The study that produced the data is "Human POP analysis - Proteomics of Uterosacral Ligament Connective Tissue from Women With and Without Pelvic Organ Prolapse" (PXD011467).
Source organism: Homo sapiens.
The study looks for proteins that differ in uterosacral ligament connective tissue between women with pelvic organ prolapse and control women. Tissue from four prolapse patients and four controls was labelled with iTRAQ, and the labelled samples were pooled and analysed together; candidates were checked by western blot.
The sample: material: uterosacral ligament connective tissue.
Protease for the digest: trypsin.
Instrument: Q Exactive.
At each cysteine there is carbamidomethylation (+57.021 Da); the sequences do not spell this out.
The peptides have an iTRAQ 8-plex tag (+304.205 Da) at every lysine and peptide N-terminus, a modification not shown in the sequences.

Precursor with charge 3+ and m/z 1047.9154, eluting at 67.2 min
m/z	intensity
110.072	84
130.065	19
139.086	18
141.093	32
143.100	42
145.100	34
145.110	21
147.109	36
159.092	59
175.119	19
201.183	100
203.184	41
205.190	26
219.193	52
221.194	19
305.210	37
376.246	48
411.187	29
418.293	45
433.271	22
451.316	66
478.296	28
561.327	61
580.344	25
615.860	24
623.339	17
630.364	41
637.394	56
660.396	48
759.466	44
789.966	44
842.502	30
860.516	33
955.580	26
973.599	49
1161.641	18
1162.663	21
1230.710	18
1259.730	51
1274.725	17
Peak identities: imm(H) = 110.07 | y1 = 451.32 | b3 = 561.33 | imm(W) = 159.09 | y2 = 637.39 | y8 = 1259.73 | b7 = 973.60 | b4 = 660.40 | b1 = 376.25 | b5 = 759.47 | y8^2 = 630.36 | intact tag = 305.21 | b6 = 860.52 | b6-H2O = 842.50 | internal PPTD = 411.19 | b7-H2O = 955.58 | b2 = 433.27 | y7 = 1162.66 | b9 = 1230.71 | internal PPTDLV = 623.34
Putative peptide: AGQVVTIWAAGAGATHSPPTDLVWK (0.99)
Chemical formula: C130[13C]14H225N37[15N]2O39
Calculated mass: 3140.7232 Da
Precursor mass error: +0.4 ppm
Matched intensity: 56%
Backbone bonds with an ion: 12 of 24
Protein's organism: Homo sapiens
Order not shown by the fragments: W8-A9, A10-S17, P19-V23